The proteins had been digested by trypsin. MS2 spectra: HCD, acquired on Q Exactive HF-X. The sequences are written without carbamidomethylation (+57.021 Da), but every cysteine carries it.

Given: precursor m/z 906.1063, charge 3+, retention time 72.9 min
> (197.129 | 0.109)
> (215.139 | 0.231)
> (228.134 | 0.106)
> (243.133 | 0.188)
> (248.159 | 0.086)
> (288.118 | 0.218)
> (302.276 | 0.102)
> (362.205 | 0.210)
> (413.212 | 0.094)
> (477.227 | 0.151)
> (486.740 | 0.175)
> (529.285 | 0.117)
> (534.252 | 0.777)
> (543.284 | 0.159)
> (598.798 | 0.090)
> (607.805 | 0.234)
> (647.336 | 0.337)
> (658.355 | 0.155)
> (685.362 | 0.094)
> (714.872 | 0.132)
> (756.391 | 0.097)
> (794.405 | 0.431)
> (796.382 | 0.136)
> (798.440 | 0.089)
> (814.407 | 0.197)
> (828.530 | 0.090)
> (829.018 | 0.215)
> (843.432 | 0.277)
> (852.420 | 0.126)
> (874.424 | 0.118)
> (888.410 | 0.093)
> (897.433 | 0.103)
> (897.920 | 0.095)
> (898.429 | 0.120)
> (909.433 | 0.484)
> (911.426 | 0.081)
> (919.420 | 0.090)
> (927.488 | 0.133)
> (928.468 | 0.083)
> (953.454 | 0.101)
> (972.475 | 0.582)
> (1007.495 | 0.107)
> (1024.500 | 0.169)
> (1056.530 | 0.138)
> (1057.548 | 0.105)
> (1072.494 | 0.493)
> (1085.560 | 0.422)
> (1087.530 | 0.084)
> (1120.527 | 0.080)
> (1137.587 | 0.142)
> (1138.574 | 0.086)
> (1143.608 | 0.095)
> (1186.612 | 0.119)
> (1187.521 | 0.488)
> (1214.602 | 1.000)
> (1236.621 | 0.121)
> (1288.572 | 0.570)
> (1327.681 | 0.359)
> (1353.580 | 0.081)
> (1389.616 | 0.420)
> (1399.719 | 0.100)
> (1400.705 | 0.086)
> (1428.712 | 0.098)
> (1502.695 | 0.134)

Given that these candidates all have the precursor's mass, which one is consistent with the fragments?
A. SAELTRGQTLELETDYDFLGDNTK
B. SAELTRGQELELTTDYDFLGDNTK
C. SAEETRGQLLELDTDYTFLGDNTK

It is B, SAELTRGQELELTTDYDFLGDNTK. b and y ions matched: 19 for A, 23 for B and 18 for C.

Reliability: confident
Peak assignments: LT-H2O internal at 197.129, LT internal at 215.139, EL internal at 243.133, y2 at 248.159, b3 at 288.118, y3 at 362.205, b8-H2O++ at 413.212, y4 at 477.227, b9++ at 486.740, y5 at 534.252, b10++ at 543.284, b11-H2O++ at 598.798, b11++ at 607.805, y6 at 647.336, b6 at 658.355, b13++ at 714.872, b14-H2O++ at 756.391, y7 at 794.405, b8 at 843.432, y8 at 909.433, b9 at 972.475, y9 at 1072.494, b10 at 1085.560, a11 at 1186.612, y10 at 1187.521, b11 at 1214.602, y11 at 1288.572, b12 at 1327.681, y12 at 1389.616, y13 at 1502.695